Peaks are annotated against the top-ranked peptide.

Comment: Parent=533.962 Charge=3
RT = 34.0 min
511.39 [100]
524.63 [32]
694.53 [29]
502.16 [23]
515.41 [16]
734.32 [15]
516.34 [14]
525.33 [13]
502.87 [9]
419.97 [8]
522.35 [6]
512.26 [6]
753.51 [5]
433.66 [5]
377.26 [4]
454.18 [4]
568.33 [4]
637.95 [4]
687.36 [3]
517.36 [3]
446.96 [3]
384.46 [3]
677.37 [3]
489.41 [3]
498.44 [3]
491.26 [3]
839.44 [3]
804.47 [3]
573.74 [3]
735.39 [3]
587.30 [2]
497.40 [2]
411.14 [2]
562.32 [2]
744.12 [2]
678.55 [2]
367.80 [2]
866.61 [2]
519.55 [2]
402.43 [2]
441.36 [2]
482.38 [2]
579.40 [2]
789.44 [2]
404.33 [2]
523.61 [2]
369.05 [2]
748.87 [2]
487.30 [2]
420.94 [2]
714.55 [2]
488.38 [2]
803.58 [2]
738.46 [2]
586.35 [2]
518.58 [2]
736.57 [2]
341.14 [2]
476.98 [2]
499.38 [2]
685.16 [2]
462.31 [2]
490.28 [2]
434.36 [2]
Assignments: 491.26: y4 | 562.32: y5 | 677.37: y6 | 734.32: y7 | 367.80: y7^2+ | 573.74: y11^2+ | 454.18: b4 | 568.33: b5 | 753.51: b7 | 377.26: b7^2+ | 866.61: b8 | 735.39: y7 iso1
Interpretation: KIVINQGLGDATQDK
Confidence in the match: 0.99
Chemical formula: C68H118N20O24
Calculated monoisotopic mass: 1598.8628 Da
Intensity explained: 13%
Bonds covered: 7 of 14
Order not fixed by the main ion series: K1-I4, Q6-G7, T12-K15

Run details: Proteolytic enzyme: trypsin. Spectra were recorded on LTQ Orbitrap Velos using CID fragmentation. Fragment m/z values are accurate only to about 0.5.